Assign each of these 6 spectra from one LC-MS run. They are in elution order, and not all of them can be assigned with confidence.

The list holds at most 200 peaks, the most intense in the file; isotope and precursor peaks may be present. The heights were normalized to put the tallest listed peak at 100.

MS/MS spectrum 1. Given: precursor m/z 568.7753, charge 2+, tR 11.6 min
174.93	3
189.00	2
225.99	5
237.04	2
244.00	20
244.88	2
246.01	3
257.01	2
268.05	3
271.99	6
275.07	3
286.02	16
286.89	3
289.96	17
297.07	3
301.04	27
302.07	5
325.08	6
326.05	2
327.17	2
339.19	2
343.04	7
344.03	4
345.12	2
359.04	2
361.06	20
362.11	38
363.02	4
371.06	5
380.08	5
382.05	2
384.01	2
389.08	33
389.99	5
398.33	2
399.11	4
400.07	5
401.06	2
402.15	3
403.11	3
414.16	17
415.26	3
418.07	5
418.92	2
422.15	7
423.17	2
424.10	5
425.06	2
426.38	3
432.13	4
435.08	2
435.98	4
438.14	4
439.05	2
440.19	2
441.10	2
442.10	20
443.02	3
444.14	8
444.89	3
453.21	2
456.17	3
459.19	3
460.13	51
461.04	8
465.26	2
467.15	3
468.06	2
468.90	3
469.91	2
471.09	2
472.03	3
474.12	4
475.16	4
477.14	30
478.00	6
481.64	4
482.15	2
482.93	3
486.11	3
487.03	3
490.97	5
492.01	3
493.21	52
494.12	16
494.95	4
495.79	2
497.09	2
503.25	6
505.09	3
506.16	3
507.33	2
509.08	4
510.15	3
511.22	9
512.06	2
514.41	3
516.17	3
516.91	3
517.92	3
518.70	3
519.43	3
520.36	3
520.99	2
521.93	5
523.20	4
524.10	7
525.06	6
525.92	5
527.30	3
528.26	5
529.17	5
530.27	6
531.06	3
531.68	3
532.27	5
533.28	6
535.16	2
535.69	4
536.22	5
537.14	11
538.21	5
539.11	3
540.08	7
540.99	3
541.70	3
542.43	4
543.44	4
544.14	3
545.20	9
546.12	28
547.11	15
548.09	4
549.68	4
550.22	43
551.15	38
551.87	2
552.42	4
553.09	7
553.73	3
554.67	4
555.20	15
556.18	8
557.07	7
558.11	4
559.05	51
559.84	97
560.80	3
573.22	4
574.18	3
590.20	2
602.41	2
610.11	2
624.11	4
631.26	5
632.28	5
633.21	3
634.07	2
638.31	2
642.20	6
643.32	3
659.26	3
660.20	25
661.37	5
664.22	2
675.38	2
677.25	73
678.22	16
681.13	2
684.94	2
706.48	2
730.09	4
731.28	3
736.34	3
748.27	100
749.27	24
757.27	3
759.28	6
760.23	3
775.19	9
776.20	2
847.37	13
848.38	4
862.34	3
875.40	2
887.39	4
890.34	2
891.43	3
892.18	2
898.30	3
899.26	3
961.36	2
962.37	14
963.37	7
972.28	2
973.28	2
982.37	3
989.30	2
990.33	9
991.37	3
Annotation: 275.07 = y_2 +QK, 362.11 = y_3 +S, 477.14 = y_4 +D, 677.25 = y_6 +IS, 748.27 = y_7 +A, 847.37 = y_8 +V, 962.37 = y_9 +D, 289.96 = b_3 +SSD, 389.08 = b_4 +V, 460.13 = b_5 +A, 573.22 = b_6 +I, 660.20 = b_7 +S, 775.19 = b_8 +D, 862.34 = b_9 +S, 990.33 = b_10 +Q, 546.12 = y_5-H2O, 271.99 = b_3-H2O, 371.06 = b_4-H2O, 442.10 = b_5-H2O, 555.20 = b_6-H2O, 642.20 = b_7-H2O, 757.27 = b_8-H2O, 361.06 = a_4, 545.20 = a_6, 559.84 = precursor-H2O++, 363.02 = y_3 M+1, 389.99 = b_4 M+1, 443.02 = b_5-H2O M+1, 461.04 = b_5 M+1, 478.00 = y_4 M+1, 643.32 = b_7-H2O M+1, 661.37 = b_7 M+1, 678.22 = y_6 M+1, 749.27 = y_7 M+1, 776.20 = b_8 M+1, 848.38 = y_8 M+1, 963.37 = y_9 M+1, 991.37 = b_10 M+1
Top hit: SSDVAISDSQK 0.99
Precursor error: +0.3 ppm; Bonds covered: 9 of 10

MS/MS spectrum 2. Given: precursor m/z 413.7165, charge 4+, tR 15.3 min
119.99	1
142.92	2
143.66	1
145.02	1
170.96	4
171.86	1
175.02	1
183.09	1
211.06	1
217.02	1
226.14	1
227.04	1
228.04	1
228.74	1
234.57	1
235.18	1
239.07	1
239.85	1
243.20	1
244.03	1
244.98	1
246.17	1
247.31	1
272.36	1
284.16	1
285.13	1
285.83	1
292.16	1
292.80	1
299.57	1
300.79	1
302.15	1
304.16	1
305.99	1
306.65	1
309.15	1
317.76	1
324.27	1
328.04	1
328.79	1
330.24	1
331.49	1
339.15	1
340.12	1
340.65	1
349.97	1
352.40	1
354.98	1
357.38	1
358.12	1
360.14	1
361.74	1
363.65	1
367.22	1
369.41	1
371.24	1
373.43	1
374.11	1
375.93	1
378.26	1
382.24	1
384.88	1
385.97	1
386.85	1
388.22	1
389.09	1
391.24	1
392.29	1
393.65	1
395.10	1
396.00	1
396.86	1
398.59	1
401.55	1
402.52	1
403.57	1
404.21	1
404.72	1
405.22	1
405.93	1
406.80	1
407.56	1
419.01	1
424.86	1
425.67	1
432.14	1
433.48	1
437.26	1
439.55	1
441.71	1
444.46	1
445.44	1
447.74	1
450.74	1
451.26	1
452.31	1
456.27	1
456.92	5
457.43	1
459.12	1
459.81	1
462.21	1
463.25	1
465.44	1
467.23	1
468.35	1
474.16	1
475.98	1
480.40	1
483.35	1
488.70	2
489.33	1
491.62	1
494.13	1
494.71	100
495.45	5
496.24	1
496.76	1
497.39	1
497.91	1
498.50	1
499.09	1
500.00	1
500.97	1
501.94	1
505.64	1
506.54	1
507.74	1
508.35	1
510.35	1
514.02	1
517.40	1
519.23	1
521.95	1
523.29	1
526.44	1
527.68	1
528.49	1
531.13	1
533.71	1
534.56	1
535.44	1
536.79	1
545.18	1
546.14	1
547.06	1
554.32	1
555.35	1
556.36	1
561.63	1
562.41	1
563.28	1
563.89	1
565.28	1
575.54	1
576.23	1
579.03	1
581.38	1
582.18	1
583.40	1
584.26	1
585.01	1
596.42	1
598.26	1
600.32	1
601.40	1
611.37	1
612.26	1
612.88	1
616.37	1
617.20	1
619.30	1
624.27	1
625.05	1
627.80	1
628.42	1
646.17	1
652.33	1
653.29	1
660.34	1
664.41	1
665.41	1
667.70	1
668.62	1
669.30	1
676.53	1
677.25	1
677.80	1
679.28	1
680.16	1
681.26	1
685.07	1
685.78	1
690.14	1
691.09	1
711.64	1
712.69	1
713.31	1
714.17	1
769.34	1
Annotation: 456.92 = y_12+++, 494.71 = y_13+++ +L, 170.96 = b_2 +AV, 488.70 = y_13-H2O+++
Top hit: AVLNEAERGEDHALK 0.35; something else 0.65

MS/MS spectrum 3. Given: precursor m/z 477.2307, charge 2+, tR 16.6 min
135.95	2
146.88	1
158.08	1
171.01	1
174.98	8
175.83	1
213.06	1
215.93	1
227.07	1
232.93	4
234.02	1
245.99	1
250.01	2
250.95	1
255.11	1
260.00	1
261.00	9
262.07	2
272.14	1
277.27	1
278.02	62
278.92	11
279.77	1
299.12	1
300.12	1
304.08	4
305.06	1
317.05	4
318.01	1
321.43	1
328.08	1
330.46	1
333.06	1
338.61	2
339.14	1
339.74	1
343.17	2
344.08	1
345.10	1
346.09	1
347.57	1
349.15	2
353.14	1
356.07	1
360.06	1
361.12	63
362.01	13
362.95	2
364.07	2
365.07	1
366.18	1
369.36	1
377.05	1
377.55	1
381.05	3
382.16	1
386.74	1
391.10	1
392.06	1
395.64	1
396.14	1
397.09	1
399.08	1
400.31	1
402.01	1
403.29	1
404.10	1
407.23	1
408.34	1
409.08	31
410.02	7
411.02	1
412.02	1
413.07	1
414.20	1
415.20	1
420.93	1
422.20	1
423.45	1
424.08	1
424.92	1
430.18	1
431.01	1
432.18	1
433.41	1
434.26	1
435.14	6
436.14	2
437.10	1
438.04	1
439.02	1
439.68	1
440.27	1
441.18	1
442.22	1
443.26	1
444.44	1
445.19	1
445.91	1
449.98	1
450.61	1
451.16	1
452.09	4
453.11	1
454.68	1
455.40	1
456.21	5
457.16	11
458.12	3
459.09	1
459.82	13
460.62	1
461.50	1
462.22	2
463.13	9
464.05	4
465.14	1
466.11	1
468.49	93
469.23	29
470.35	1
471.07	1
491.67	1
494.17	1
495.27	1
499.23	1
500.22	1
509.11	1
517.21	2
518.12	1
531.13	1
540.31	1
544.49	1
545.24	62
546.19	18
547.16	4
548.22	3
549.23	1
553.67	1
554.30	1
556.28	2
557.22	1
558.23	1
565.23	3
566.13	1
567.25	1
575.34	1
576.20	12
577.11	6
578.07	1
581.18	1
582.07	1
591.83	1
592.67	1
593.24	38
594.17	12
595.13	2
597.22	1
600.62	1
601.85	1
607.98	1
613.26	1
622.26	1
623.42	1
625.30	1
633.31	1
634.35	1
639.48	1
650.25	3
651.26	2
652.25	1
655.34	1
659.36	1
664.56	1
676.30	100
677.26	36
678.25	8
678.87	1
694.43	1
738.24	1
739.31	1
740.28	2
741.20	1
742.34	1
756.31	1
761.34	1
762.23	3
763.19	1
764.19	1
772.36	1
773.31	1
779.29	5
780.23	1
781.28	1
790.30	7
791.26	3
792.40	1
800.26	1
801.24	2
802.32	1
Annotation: 174.98 = y_1 +R, 304.08 = y_2 +E, 361.12 = y_3 +G, 545.24 = y_5 +AL, 676.30 = y_6 +M, 338.61 = y_6++, 790.30 = y_7 +N, 278.02 = b_2 +YN, 409.08 = b_3 +M, 593.24 = b_5 +AL, 650.25 = b_6 +G, 779.29 = b_7 +E, 456.21 = y_4-H2O, 457.16 = y_4-NH3, 261.00 = b_2-NH3, 462.22 = b_4-H2O, 463.13 = b_4-NH3, 576.20 = b_5-NH3, 762.23 = b_7-NH3, 250.01 = a_2, 381.05 = a_3, 452.09 = a_4, 565.23 = a_5, 468.49 = precursor-H2O++, 362.01 = y_3 M+1, 410.02 = b_3 M+1, 458.12 = y_4-NH3 M+1, 464.05 = b_4-NH3 M+1, 546.19 = y_5 M+1, 577.11 = b_5-NH3 M+1, 594.17 = b_5 M+1, 651.26 = b_6 M+1, 677.26 = y_6 M+1, 763.19 = b_7-NH3 M+1, 780.23 = b_7 M+1, 791.26 = y_7 M+1
Top hit: YNMALGER 0.99
Precursor error: +3.3 ppm; Bonds covered: 6 of 7

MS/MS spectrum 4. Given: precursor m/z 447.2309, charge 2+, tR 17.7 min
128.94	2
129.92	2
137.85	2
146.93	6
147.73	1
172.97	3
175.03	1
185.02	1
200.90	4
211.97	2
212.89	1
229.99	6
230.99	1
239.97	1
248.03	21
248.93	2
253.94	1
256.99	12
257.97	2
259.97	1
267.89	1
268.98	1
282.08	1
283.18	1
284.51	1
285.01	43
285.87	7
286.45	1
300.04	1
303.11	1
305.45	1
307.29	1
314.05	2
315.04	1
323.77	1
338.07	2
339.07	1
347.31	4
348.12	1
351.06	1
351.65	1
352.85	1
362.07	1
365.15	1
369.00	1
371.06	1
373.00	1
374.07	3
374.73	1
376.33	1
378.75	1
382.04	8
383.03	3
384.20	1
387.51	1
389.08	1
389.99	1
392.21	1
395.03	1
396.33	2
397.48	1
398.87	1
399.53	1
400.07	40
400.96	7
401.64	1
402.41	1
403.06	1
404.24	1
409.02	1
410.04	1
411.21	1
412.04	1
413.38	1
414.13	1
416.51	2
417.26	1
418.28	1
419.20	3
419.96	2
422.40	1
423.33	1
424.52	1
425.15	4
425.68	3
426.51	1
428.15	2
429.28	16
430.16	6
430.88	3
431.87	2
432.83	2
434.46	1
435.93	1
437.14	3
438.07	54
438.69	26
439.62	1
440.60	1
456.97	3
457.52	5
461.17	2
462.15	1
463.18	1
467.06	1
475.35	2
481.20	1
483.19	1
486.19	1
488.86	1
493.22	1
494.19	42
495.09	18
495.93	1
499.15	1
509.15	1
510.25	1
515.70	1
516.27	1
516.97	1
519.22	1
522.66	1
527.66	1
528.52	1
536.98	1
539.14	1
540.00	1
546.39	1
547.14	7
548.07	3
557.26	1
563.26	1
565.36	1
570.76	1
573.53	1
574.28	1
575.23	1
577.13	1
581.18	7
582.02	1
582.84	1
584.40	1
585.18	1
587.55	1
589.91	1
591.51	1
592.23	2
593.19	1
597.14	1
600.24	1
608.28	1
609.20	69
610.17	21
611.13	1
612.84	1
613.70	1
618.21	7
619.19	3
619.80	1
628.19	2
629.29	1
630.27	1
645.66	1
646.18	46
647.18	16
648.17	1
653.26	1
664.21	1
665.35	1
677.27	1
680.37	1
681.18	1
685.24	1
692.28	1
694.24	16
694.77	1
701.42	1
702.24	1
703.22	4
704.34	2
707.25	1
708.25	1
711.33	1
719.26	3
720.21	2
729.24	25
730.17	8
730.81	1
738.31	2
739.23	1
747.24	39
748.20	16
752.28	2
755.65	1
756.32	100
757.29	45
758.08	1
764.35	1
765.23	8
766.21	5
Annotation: 146.93 = y_1 +K, 248.03 = y_2 +T, 494.19 = y_4 +FV, 609.20 = y_5 +D, 756.32 = y_6 +F, 285.01 = b_2 +HF, 400.07 = b_3 +D, 547.14 = b_4 +F, 646.18 = b_5 +V, 747.24 = b_6 +T, 229.99 = y_2-H2O, 382.04 = b_3-H2O, 729.24 = b_6-H2O, 256.99 = a_2, 618.21 = a_5, 719.26 = a_6, 438.07 = precursor-H2O++, 400.96 = b_3 M+1, 495.09 = y_4 M+1, 548.07 = b_4 M+1, 610.17 = y_5 M+1, 647.18 = b_5 M+1, 730.17 = b_6-H2O M+1, 748.20 = b_6 M+1, 757.29 = y_6 M+1
Top hit: HFDFVTK 0.99
Precursor error: +3.3 ppm; Bonds covered: 6 of 6

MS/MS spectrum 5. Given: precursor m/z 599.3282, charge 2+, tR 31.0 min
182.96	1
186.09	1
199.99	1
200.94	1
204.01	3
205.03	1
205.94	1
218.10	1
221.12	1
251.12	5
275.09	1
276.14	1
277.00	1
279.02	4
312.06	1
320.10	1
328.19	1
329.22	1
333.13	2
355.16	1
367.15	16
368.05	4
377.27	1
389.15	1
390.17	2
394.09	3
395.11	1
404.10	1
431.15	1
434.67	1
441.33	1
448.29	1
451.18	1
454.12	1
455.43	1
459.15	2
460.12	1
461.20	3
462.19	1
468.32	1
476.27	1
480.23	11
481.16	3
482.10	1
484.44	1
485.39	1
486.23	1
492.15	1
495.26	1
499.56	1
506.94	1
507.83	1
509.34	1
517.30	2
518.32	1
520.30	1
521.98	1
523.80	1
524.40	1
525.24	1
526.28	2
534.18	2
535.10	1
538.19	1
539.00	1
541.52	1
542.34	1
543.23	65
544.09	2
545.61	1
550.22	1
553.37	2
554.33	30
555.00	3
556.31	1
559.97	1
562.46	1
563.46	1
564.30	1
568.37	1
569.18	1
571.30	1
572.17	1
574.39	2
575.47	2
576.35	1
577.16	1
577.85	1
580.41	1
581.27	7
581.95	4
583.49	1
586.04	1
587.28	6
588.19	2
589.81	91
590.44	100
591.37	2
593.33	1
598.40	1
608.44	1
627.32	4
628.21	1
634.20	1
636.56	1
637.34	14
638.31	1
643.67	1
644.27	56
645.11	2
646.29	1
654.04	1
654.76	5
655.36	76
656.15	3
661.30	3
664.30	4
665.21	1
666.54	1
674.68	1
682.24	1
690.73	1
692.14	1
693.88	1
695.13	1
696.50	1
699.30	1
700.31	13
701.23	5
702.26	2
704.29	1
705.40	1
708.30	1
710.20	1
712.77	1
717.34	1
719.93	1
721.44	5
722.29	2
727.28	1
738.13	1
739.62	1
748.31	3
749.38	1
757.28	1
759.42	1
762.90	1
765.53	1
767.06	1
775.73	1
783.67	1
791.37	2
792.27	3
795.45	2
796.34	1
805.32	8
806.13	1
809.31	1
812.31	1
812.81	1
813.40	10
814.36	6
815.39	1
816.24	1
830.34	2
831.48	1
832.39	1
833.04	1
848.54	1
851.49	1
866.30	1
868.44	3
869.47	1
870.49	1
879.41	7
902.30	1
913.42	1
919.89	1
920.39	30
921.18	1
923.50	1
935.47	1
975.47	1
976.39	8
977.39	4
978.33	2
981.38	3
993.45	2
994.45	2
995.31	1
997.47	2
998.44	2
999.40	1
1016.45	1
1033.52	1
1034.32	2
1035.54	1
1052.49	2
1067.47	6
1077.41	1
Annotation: 204.01 = y_2 +NA, 543.23 = y_6, 644.27 = y_7 +T, 554.33 = b_5, 655.36 = b_6 +T, 1067.47 = y_11-NH3, 637.34 = b_6-H2O, 976.39 = b_10-H2O, 590.44 = precursor-H2O++, 544.09 = y_6 M+1, 638.31 = b_6-H2O M+1, 645.11 = y_7 M+1
Top hit: IVDLLTPGNANA 0.75; something else 0.25

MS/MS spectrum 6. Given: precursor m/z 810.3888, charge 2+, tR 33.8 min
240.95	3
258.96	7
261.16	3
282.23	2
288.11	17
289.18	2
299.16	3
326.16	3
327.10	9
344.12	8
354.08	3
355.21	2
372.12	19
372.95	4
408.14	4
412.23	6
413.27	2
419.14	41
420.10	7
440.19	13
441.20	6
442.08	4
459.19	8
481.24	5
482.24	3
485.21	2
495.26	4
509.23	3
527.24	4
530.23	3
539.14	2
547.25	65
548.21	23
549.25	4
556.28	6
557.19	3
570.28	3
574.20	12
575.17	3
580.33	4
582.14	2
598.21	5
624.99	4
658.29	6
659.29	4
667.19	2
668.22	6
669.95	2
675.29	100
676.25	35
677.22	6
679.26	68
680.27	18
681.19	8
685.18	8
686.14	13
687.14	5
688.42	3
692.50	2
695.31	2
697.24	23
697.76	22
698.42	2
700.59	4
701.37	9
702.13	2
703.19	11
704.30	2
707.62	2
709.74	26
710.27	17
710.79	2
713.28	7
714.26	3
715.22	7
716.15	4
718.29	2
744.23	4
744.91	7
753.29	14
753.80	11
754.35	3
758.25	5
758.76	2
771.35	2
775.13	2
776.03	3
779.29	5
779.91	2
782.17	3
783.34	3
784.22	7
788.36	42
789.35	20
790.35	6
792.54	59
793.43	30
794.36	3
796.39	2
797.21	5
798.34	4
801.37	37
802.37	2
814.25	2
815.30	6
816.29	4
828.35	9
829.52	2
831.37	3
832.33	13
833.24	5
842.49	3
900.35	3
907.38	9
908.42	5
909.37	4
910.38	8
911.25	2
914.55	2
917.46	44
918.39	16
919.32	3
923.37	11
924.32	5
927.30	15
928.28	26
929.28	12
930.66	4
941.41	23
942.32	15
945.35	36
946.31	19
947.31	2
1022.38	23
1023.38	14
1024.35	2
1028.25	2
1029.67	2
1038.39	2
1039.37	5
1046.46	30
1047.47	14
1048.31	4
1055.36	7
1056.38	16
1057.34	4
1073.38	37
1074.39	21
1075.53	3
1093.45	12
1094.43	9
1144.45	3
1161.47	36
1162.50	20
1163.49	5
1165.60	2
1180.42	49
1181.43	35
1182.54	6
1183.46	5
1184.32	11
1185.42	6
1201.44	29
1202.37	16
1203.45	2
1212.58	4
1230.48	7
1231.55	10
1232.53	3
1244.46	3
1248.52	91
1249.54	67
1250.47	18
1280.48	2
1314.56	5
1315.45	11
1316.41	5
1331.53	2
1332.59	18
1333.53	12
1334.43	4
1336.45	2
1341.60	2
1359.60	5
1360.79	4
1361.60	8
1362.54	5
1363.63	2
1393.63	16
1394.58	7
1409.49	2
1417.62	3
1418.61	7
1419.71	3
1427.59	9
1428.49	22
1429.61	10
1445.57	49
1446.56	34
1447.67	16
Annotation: 288.11 = y_2 +IR, 419.14 = y_3 +M, 547.25 = y_4 +Q, 675.29 = y_5 +Q, 788.36 = y_6 +I, 917.46 = y_7 +E, 1046.46 = y_8 +E, 1161.47 = y_9 +D, 1248.52 = y_10 +S, 1361.60 = y_11 +L, 1418.61 = y_12 +G, 709.74 = y_12++, 753.29 = y_13++ +S, 258.96 = b_3 +NSG, 372.12 = b_4 +L, 459.19 = b_5 +S, 574.20 = b_6 +D, 703.19 = b_7 +E, 832.33 = b_8 +E, 945.35 = b_9 +I, 1073.38 = b_10 +Q, 1201.44 = b_11 +Q, 1332.59 = b_12 +M, 1445.57 = b_13 +I, 530.23 = y_4-NH3, 658.29 = y_5-NH3, 771.35 = y_6-NH3, 900.35 = y_7-NH3, 1144.45 = y_9-NH3, 1230.48 = y_10-H2O, 240.95 = b_3-H2O, 354.08 = b_4-H2O, 685.18 = b_7-H2O, 686.14 = b_7-NH3, 814.25 = b_8-H2O, 927.30 = b_9-H2O, 928.28 = b_9-NH3, 1055.36 = b_10-H2O, 1056.38 = b_10-NH3, 1314.56 = b_12-H2O, 1315.45 = b_12-NH3, 1427.59 = b_13-H2O, 1428.49 = b_13-NH3, 344.12 = a_4, 801.37 = precursor-H2O++, 372.95 = b_4 M+1, 420.10 = y_3 M+1, 548.21 = y_4 M+1, 575.17 = b_6 M+1, 676.25 = y_5 M+1, 687.14 = b_7-NH3 M+1, 704.30 = b_7 M+1, 789.35 = y_6 M+1, 833.24 = b_8 M+1, 918.39 = y_7 M+1, 929.28 = b_9-NH3 M+1, 946.31 = b_9 M+1, 1047.47 = y_8 M+1, 1057.34 = b_10-NH3 M+1, 1074.39 = b_10 M+1, 1162.50 = y_9 M+1, 1202.37 = b_11 M+1, 1249.54 = y_10 M+1, 1316.41 = b_12-NH3 M+1, 1333.53 = b_12 M+1, 1362.54 = y_11 M+1, 1419.71 = y_12 M+1, 1429.61 = b_13-NH3 M+1, 1446.56 = b_13 M+1
Top hit: NSGLSDEEIQQMIR 0.99
Precursor error: +0.6 ppm; Bonds covered: 13 of 13

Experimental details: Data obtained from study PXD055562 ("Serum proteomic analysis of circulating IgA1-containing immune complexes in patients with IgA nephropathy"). Sample conditions: organism: Homo sapiens; material: blood serum; extract: polymeric IgA1 fraction. The proteins were cleaved with trypsin. The experiment used LTQ Orbitrap Velos as its mass spectrometer. Fragment m/z values are accurate only to about 0.5.